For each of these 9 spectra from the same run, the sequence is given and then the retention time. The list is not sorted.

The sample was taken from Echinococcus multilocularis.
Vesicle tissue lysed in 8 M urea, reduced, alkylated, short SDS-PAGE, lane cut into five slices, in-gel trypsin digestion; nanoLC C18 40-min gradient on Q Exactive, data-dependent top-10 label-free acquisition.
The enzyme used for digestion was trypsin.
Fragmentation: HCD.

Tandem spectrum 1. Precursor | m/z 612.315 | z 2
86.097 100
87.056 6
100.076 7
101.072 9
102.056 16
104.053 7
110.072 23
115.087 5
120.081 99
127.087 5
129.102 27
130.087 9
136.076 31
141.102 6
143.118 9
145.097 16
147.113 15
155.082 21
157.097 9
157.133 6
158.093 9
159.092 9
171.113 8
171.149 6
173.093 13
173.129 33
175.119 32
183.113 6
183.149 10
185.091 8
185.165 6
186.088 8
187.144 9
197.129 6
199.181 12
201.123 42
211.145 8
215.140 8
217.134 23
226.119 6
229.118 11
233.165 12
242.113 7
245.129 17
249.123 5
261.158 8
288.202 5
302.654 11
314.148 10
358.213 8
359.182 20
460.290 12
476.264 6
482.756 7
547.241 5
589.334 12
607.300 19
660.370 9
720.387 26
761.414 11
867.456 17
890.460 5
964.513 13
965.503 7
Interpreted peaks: imm L/I (86.097); imm M (104.053); imm F (120.081); a(2) (145.097); b(2)-H2O (155.082); SP-CO internal (157.097); y(1)-NH3 (158.093); imm W (159.092); b(2) (173.093); y(1) (175.119); SP internal (185.091); PF-CO internal (217.134); FL-CO internal (233.165); b(3)-H2O (242.113); PF internal (245.129); FL internal (261.158); PFL internal (358.213); y(7)++ (482.756); y(4) (607.300); y(5) (720.387); y(6) (867.456); y(7) (964.513)
Possible sequences:
  ATSPFLM(+15.99)VWR (0.90)
  ATSPFLMVW(+15.99)R (0.10)
Elution time: 39.1 minutes

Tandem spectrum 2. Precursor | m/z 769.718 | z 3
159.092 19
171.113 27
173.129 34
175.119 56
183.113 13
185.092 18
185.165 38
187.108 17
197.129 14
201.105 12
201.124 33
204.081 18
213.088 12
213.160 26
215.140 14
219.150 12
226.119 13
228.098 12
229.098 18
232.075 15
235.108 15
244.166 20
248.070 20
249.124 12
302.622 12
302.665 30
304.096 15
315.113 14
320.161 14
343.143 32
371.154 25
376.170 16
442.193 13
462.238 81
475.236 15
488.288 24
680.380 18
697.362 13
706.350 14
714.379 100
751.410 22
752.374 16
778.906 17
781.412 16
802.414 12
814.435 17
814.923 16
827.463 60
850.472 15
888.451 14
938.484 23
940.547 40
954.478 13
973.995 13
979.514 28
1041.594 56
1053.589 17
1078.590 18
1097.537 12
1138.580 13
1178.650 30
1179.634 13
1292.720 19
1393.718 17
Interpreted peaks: a(2) (173.129); y(1) (175.119); b(2)-H2O (183.113); TI-H2O internal (197.129); b(2) (201.124); C(+57.02)A-CO internal (204.081); TI internal (215.140); C(+57.02)A internal (232.075); AY internal (235.108); SC(+57.02) internal (248.070); TF internal (249.124); ATF internal (320.161); b(3)-H2O (343.143); y(4) (488.288); y(6) (714.379); y(13)++ (778.906); y(14)++ (814.435); y(7) (827.463); y(16)++ (938.484); y(8) (940.547); y(17)++ (973.995); y(9) (1041.594); y(19)++ (1097.537); y(10) (1178.650)
Possible sequences:
  ISC(+57.02)ATFAYTNHTILPEALER (0.99)
Elution time: 36.4 minutes

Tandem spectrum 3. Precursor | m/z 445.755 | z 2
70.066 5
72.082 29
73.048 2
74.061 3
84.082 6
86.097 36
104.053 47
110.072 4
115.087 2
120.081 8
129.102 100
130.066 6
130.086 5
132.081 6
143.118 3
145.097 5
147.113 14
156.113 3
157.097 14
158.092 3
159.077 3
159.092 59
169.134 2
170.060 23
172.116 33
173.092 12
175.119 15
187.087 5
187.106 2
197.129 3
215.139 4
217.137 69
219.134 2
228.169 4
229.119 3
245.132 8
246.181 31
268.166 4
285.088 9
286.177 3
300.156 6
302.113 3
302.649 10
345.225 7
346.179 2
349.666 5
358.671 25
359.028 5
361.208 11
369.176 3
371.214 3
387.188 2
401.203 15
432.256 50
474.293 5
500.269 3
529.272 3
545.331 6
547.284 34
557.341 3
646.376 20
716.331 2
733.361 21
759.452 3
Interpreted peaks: imm V (72.082); imm T (74.061); imm K-NH3 (84.082); imm L/I (86.097); imm M (104.053); y(1)-H2O (129.102); y(1)-NH3 (130.086); y(1) (147.113); a(2) (217.137); y(2)-H2O (228.169); b(2) (245.132); y(2) (246.181); LTA-H2O internal (268.166); LTA internal (286.177); AID internal (300.156); b(3) (346.179); y(3) (361.208); TAID internal (401.203); y(4) (474.293); y(5) (545.331); y(6) (646.376)
Possible sequences:
  MLTAIDVK (0.99)
Likely interfering peptide: GVWDSGLR/2 at m/z 445.23, with b(2) (157.097); y(1) (175.119); y(3) (345.225); y(4) (432.256); y(5) (547.284); y(6) (733.361)
Elution time: 25.7 minutes

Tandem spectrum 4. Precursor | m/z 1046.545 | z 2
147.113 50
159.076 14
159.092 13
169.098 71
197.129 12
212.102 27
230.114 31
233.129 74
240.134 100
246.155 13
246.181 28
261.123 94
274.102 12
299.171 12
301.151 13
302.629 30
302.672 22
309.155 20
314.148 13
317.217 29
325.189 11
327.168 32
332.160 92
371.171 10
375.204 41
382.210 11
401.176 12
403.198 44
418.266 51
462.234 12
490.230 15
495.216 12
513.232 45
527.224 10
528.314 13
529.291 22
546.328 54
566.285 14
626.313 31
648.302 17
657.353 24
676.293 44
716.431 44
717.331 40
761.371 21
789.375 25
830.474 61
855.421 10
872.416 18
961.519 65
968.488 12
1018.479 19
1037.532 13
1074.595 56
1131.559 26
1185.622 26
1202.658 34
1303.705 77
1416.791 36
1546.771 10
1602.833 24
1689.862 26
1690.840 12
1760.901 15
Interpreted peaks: y(1) (147.113); AS internal (159.076); PA internal (169.098); TQ-H2O internal (212.102); TQ internal (230.114); a(2) (233.129); PAA internal (240.134); y(2) (246.181); b(2) (261.123); SGE internal (274.102); GIQ internal (299.171); QTA internal (301.151); b(3)-H2O (314.148); y(3) (317.217); PAAS internal (327.168); b(3) (332.160); a(4) (375.204); b(4) (403.198); y(4) (418.266); a(5) (462.234); b(5) (490.230); PAASGE internal (513.232); y(5)-H2O (528.314); y(5)-NH3 (529.291); y(5) (546.328); a(7) (648.302); b(7) (676.293); y(7) (716.431); b(8) (789.375); y(8) (830.474); b(9)-H2O (872.416); y(9) (961.519); b(10) (1018.479); precursor-H2O++ (1037.532); y(10) (1074.595); b(11) (1131.559); y(11)-NH3 (1185.622); y(11) (1202.658); y(12) (1303.705); y(13) (1416.791); b(15) (1546.771); y(15) (1602.833); y(16) (1689.862); y(17) (1760.901)
Possible sequences:
  YPAASGELTQLMNGIQTAVK (0.99)
Elution time: 44.7 minutes

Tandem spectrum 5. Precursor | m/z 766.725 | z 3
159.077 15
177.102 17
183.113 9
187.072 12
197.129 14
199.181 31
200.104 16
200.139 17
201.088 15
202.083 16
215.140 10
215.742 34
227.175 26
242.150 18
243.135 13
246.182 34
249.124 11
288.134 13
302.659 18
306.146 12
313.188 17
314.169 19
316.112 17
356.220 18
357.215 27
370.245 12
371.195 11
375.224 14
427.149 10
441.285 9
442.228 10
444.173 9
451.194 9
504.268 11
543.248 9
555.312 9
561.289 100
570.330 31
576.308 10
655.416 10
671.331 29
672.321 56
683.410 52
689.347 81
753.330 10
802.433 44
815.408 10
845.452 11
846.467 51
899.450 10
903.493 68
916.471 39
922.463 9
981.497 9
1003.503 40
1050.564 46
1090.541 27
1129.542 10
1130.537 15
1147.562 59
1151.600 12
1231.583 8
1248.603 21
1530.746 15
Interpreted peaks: TG internal (159.077); b(2)-NH3 (183.113); GE internal (187.072); b(2) (200.139); AE internal (201.088); SN internal (202.083); EL-CO internal (215.140); IQ internal (242.150); EL internal (243.135); y(2) (246.182); FT internal (249.124); GFT-H2O internal (288.134); GFT internal (306.146); AGIA internal (313.188); IAE internal (314.169); GEE internal (316.112); y(3)-H2O (357.215); b(4) (370.245); GIAE internal (371.195); y(3) (375.224); b(5) (441.285); QGEE internal (444.173); y(4) (504.268); y(5) (561.289); b(6) (570.330); b(11)++ (576.308); a(7) (655.416); y(6)-H2O (671.331); y(6)-NH3 (672.321); b(7) (683.410); y(6) (689.347); y(7) (802.433); b(8) (846.467); y(8)-NH3 (899.450); b(9) (903.493); y(8) (916.471); y(9) (1003.503); b(10) (1050.564); y(10) (1090.541); y(11)-H2O (1129.542); y(11)-NH3 (1130.537); y(11) (1147.562); b(11) (1151.600); y(12)-NH3 (1231.583); y(12) (1248.603)
Possible sequences:
  KAGIAELYGFTGSSNIQGEEVK (0.99)
Elution time: 33.2 minutes

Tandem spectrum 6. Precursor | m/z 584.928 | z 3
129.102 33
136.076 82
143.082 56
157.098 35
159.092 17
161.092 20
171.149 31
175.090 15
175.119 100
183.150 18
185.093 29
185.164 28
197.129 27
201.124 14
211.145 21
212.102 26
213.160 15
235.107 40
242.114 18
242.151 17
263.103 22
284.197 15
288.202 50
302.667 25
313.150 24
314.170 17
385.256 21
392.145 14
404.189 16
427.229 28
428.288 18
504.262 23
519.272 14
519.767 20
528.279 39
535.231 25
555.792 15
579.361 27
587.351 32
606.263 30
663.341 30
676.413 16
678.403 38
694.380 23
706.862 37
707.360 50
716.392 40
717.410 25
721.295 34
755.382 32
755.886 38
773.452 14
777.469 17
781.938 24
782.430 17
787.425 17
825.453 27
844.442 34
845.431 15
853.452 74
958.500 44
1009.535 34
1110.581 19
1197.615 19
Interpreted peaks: imm Y (136.076); y(1) (175.119); a(2) (185.164); b(2) (213.160); b(3) (284.197); y(3) (404.189); y(4) (535.231); y(5) (606.263); y(6) (721.295); b(7) (755.382)
Possible sequences:
  VLAMEPNGGYDAMNDR (0.99)
Likely interfering peptide: AAVPSGASTGVHEAVELR/3 at m/z 584.31, with b(2) (143.082); b(3) (242.151); y(2) (288.202); y(5) (587.351); y(6) (716.392); y(7) (853.452)
Elution time: 28.3 minutes

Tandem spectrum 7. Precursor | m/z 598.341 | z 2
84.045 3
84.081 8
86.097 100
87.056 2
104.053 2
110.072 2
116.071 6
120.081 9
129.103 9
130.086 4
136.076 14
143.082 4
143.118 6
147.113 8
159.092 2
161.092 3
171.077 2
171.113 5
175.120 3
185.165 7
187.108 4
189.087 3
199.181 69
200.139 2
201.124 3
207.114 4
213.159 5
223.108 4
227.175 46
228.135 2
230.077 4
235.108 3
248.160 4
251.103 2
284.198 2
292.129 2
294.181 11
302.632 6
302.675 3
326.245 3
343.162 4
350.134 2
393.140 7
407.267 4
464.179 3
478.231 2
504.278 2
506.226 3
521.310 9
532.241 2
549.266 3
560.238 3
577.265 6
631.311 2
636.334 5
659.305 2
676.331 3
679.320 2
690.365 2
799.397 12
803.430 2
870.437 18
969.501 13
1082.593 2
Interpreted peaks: imm K-NH3 (84.081); imm L/I (86.097); imm N (87.056); imm F (120.081); y(1)-H2O (129.103); y(1)-NH3 (130.086); imm Y (136.076); VA-CO internal (143.118); y(1) (147.113); VA internal (171.113); LV-CO internal (185.165); a(2) (199.181); NL-CO internal (200.139); AY-CO internal (207.114); LV internal (213.159); b(2) (227.175); NL internal (228.135); DN internal (230.077); AY internal (235.108); LVA internal (284.198); y(2) (294.181); b(3) (326.245); DNL internal (343.162); AYD internal (350.134); YDN internal (393.140); y(3) (407.267); AYDN internal (464.179); y(4)-NH3 (504.278); YDNL internal (506.226); y(4) (521.310); y(5) (636.334); y(6) (799.397); y(7) (870.437); y(8) (969.501); y(9) (1082.593)
Possible sequences:
  ILVAYDNLFK (0.99)
Elution time: 37.8 minutes

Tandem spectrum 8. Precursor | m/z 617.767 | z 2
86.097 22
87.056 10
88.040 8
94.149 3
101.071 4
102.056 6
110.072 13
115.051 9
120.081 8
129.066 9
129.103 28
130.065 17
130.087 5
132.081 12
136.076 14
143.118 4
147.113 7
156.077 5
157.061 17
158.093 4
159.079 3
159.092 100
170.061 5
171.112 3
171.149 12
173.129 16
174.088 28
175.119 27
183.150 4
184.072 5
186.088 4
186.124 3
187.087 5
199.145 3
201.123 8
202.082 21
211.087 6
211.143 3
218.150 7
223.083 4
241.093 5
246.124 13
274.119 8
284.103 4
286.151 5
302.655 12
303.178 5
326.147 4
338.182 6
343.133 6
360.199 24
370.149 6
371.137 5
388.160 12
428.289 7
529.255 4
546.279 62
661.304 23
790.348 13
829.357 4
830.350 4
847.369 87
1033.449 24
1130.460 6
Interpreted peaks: a(1) (87.056); imm D (88.040); imm Q (101.071); imm E (102.056); y(1)-NH3 (158.093); imm W (159.092); a(2) (174.088); y(1) (175.119); b(2)-H2O (184.072); GQ internal (186.088); b(2) (202.082); SW-CO internal (246.124); SW internal (274.119); y(2)-NH3 (286.151); y(2) (303.178); y(3) (360.199); b(3)-H2O (370.149); b(3)-NH3 (371.137); b(3) (388.160); y(4)-NH3 (529.255); y(4) (546.279); y(5) (661.304); y(6) (790.348); y(7)-H2O (829.357); y(7)-NH3 (830.350); y(7) (847.369); y(8) (1033.449)
Possible sequences:
  NSWGEDWGQR (0.99)
Elution time: 26.2 minutes

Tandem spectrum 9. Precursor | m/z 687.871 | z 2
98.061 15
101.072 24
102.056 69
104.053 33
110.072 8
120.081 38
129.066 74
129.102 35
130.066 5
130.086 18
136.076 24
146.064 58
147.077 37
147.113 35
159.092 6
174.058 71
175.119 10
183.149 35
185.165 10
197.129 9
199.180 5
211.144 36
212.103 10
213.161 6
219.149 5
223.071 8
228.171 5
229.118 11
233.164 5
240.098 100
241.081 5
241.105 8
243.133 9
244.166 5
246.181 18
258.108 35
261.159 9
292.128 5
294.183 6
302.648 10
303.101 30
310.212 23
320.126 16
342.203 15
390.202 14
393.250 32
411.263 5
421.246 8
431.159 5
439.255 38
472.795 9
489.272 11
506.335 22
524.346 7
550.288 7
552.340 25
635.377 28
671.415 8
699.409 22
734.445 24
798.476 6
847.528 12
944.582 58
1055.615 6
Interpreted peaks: imm Q (101.072); imm E (102.056); imm M (104.053); imm F (120.081); y(1)-H2O (129.102); y(1)-NH3 (130.086); a(1) (146.064); y(1) (147.113); b(1) (174.058); y(2)-H2O (228.171); y(2) (246.181); b(2) (303.101); PLV internal (310.212); LVE internal (342.203); ELF internal (390.202); y(3) (393.250); b(3) (431.159); PLVE internal (439.255); y(8)++ (472.795); VELF internal (489.272); y(4) (506.335); PLVEL internal (552.340); y(5) (635.377); PLVELF internal (699.409); y(6) (734.445); y(7) (847.528); y(8) (944.582); y(9)-NH3 (1055.615)
Possible sequences:
  (+42.01)-MEQPLVELFVK (0.99)
Elution time: 50.4 minutes